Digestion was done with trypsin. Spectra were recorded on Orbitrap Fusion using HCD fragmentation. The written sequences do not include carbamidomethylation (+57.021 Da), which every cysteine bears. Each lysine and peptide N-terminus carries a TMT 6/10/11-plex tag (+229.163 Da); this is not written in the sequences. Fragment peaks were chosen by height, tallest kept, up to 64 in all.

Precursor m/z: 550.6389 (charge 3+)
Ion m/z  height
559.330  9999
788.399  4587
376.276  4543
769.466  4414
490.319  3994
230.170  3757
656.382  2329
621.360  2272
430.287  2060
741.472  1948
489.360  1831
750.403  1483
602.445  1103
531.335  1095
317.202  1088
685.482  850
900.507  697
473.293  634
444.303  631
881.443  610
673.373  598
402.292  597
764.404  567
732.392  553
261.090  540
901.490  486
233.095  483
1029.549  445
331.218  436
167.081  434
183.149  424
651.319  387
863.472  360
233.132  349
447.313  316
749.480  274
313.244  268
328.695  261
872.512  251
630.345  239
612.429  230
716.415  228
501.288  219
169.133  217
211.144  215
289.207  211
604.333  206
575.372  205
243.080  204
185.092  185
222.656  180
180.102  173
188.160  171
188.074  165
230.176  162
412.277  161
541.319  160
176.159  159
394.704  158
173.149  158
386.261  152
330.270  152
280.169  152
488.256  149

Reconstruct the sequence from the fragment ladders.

With a charge of 3+, the precursor at m/z 550.6389 amounts to 1648.895 Da as a neutral molecule.

With water plus a proton (19.018) as the starting point, the y ladder from the C-terminus reads:
y1 376.276: +357.258 = K(+229.16)
y2 490.319: +114.043 = N
y3 621.360: +131.041 = M
y4 750.403: +129.043 = E
y5 881.443: +131.040 = M
MH+ minus the last y ion: 768.46 = an open gap

Here is the b series, read from the N-terminus and starting from a proton (1.007):
b1 317.202: +316.195 = S with the terminal +229.16
b2 430.287: +113.085 = L/I
b3 559.330: +129.043 = E
b4 656.382: +97.052 = P
b5 769.466: +113.084 = L/I
b6 900.507: +131.041 = M
b7 1029.549: +129.042 = E
From the last b ion up to MH+ less water: 602.34 = an open gap

The matched peptide is SLEPLMEMNK, calculated mass 1648.893 Da. Telling L from I takes more than these masses.

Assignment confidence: high
Explained peaks: int(PL-CO) at 183.149 | int(PL) at 211.144 | whole tag at 230.170 | int(ME-CO) at 233.095 | int(ME-H2O) at 243.080 | int(ME) at 261.090 | a1 at 289.207 | b1 at 317.202 | y1 at 376.276 | a2 at 402.292 | b2-H2O at 412.277 | b2 at 430.287 | y2-NH3 at 473.293 | y2 at 490.319 | a3 at 531.335 | b3-H2O at 541.319 | b3 at 559.330 | y3-NH3 at 604.333 | y3 at 621.360 | b4 at 656.382 | y4-H2O at 732.392 | a5 at 741.472 | y4 at 750.403 | b5 at 769.466 | a6 at 872.512 | y5 at 881.443 | b6 at 900.507 | b7 at 1029.549